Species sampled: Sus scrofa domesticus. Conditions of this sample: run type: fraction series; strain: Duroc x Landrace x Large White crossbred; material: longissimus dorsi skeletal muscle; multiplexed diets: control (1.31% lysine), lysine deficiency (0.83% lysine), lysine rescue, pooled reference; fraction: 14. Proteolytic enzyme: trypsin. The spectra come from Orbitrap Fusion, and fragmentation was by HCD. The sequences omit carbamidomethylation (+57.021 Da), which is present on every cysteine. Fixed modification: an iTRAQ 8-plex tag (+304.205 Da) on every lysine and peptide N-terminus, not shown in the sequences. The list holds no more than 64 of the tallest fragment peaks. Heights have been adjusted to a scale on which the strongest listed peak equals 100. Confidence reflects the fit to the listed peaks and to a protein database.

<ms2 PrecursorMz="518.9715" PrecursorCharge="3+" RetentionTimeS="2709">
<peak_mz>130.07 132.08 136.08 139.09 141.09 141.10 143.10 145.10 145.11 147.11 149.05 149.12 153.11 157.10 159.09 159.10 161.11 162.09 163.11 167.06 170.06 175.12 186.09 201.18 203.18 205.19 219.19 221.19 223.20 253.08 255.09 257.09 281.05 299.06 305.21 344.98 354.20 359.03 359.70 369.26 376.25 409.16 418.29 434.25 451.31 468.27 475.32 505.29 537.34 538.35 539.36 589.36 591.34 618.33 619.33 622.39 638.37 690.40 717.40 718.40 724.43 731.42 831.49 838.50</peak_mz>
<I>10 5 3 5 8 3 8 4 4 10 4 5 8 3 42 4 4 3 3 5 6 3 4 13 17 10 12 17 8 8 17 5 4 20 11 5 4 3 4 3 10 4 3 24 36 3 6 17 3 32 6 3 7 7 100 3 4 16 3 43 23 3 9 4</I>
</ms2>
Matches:
#1 EANVIWSK (confident)
Mods: only the fixed ones
Formula: C57[13C]14H115N17[15N]2O19
Monoisotopic mass: 1553.9027 Da
Precursor error: -6.4 ppm
Share of listed intensity explained: 52%
Bond coverage: 7 of 7
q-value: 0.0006
Annotated peaks:
451.31	y1
538.35	y2
724.43	y3
434.25	b1
505.29	b2
619.33	b3
718.40	b4
831.49	b5
354.20	y3-NH3²⁺
591.34	a3
690.40	a4
186.09	int(AN)
159.09	immonium W